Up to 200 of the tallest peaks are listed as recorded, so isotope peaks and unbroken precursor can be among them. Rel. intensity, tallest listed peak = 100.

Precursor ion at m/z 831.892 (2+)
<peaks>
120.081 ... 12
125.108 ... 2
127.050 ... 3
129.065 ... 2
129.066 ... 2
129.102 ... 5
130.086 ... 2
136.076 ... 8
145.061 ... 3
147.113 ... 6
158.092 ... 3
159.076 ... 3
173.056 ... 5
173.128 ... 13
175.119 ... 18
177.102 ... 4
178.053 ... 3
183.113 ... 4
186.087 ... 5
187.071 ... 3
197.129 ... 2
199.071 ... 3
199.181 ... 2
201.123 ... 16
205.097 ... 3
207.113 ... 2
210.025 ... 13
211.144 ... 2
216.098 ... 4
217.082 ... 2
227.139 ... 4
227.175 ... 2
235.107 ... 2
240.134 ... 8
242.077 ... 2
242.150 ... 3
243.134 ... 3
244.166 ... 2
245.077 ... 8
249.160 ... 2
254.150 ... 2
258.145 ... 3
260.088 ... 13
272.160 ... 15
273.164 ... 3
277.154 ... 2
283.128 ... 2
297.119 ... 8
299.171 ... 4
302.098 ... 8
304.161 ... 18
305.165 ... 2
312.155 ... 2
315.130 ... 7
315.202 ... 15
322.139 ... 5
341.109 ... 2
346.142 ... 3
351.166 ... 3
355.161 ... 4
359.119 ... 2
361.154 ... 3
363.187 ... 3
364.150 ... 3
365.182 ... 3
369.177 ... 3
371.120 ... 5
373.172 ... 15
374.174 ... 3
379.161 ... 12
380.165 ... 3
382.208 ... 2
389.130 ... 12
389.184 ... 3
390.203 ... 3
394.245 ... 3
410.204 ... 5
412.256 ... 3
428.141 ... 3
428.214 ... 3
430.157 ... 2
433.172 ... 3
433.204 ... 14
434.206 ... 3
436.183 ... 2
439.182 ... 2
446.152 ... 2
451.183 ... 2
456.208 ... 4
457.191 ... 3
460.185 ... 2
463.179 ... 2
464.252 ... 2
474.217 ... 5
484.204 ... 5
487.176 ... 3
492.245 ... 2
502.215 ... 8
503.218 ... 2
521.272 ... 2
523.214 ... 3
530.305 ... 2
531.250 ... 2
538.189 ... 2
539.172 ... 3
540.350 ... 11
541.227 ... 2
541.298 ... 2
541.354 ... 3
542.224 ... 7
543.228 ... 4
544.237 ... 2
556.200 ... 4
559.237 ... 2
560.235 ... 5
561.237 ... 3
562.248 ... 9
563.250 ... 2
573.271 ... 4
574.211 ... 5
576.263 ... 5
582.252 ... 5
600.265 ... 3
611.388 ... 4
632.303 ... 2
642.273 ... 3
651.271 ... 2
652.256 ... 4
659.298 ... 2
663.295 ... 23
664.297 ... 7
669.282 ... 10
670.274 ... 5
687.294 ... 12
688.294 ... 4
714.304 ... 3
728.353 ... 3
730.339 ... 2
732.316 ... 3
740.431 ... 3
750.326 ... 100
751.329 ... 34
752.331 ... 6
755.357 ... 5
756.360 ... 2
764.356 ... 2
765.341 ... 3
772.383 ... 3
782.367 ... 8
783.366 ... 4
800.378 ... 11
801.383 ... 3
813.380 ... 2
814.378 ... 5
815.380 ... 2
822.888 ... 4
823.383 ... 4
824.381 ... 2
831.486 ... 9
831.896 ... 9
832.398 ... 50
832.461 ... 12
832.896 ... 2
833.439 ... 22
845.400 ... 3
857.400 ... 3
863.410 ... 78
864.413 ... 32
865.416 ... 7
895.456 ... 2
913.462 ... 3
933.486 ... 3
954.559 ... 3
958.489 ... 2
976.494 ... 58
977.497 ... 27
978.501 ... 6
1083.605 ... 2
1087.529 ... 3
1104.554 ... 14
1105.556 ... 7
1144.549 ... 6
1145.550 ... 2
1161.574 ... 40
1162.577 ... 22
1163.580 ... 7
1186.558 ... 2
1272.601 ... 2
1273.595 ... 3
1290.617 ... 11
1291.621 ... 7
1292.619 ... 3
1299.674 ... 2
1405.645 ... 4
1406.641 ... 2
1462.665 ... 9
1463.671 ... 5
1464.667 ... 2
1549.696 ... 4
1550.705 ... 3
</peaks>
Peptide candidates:
1) LSGDEGQLLSTEEER (99%)
Modifications: none
Molecular formula: C67H111N19O30
Monoisotopic mass: 1661.7744 Da
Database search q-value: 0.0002
Protein: Hypoxia up-regulated protein 1 (PLOB_00012839, A0ABN8QYV9)
Protein positions: 788-802
Organism: Porites lobata
Precursor neutral mass: 1661.769 Da
Stretches of unproven order: none
Peak identities: 750.326 y6; 863.410 y7; 976.494 y8; 1161.574 y10; 751.329 y6+i; 864.413 y7+i; 977.497 y8+i; 663.295 y5; 1162.577 y10+i; 175.119 y1; 304.161 y2; 201.123 b2; 373.172 b4; 433.204 y3; 1104.554 y9; 173.128 a2; 260.088 internal SGD; 687.294 b7; 389.130 internal SGDE; 1290.617 y11; 800.378 b8; 669.282 b7-H2O; 1462.665 y13; 562.248 y4; 831.896 prec^2; 782.367 b8-H2O; 245.077 internal DE; 302.098 internal GDE; 297.119 internal EGQ-H2O; 502.215 b5; 240.134 b3-H2O; 865.416 y7+2i; 1105.556 y9+i; 664.297 y5+i; 1163.580 y10+2i; 1291.621 y11+i; 315.130 internal EGQ; 752.331 y6+2i; 978.501 y8+2i; 1144.549 y10-NH3; 1463.671 y13+i; 484.204 b5-H2O; 186.087 internal GQ; 670.274 b7-NH3; 474.217 a5; 173.056 internal GD; 355.161 b4-H2O; 688.294 b7+i; 823.383 prec-NH3^2; 299.171 internal GQL; 822.888 prec-H2O^2; 1405.645 y12; 1549.696 y14; 183.113 b2-H2O; 783.366 b8-H2O+i; 732.316 y6-H2O; 145.061 internal SG; 772.383 a8; 1087.529 y9-NH3; 845.400 y7-H2O; 428.214 internal EGQL; 1273.595 y11-NH3; 1292.619 y11+2i; 187.071 internal EG; 801.383 b8+i; 258.145 b3; 1550.705 y14+i; 242.150 internal QL; 127.050 internal SG-H2O; 412.256 internal GQLL; 159.076 internal EG-CO; 913.462 b9; 434.206 y3+i; 374.174 b4+i; 158.092 y1-NH3; 199.181 internal LL-CO; 541.227 b6-H2O; 895.456 b9-H2O; 430.157 internal DEGQ; 227.175 internal LL; 1272.601 y11-H2O; 242.077 internal SGD-H2O; 958.489 y8-H2O; 659.298 a7; 1145.550 y10-NH3+i; 563.250 y4+i; 359.119 internal GDEG; 217.082 internal DE-CO; 305.165 y2+i; 1406.641 y12+i; 1464.667 y13+2i; 559.237 b6; 544.237 y4-H2O; 503.218 b5+i

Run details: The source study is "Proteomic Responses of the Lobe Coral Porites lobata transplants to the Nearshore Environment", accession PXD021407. Sampled organism(s): Porites lobata. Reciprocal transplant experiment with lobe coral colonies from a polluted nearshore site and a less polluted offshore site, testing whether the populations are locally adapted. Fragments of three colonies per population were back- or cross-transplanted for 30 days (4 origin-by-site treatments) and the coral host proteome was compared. Recorded for this sample: material: coral fragment; extract: host S9 post-mitochondrial protein fraction, tryptic digest. Digestion protease: trypsin. Instrument and fragmentation method: Q Exactive, HCD.